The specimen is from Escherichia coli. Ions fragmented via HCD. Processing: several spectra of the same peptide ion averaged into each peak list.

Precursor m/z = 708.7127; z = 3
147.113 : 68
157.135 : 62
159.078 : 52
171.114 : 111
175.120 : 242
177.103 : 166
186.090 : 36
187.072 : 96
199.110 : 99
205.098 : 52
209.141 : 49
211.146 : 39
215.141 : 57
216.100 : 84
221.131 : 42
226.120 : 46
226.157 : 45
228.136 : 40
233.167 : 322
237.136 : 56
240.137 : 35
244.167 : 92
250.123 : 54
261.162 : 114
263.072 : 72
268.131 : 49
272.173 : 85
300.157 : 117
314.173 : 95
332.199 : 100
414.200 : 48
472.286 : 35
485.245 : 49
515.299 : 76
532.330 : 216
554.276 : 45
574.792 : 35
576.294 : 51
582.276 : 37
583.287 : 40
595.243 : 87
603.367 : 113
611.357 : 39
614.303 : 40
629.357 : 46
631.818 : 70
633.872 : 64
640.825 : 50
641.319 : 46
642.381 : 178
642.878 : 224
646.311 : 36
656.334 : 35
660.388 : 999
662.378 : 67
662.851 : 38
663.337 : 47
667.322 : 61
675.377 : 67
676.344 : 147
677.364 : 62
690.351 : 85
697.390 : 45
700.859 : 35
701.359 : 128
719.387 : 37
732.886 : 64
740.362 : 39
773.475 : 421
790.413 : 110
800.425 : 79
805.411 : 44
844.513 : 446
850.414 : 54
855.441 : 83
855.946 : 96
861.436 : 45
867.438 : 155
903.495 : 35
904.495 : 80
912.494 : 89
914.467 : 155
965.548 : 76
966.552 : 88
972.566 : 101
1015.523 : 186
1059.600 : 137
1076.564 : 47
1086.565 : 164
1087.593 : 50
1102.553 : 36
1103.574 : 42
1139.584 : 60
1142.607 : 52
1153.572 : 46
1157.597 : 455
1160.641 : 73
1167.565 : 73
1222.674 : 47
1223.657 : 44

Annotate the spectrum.
- y1, 175.12
- y4, 532.33
- y5, 603.37
- y6, 660.39
- y7, 773.48
- y8, 844.51
- y9, 972.57
- y10, 1059.60
- y11, 1160.64
- y12++, 629.36
- b2, 205.10
- b7, 867.44
- b11++, 640.83
- b12++, 676.34
- b13++, 732.89
- y4-NH3, 515.30
- b7-NH3, 850.41
- b11-H2O++, 631.82
- a2, 177.10
- int GAP, 226.12
- int PTSQ, 414.20
- int PTSQA, 485.25
- b11++ isotope, 641.32

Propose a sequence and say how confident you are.
1) GFKKENYPTSQAIGAPLFR, probability 99%

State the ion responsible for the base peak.
The peak at m/z 660.388 belongs to y6, i.e. the last 6 residues (GAPLFR), charge 1+.

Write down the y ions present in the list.
y1, y4, y5, y6, y7, y8, y9, y10, y11 and y12.

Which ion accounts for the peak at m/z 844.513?
The peak at m/z 844.513 is assigned to y8, which represents the last 8 residues (AIGAPLFR), charge 1+.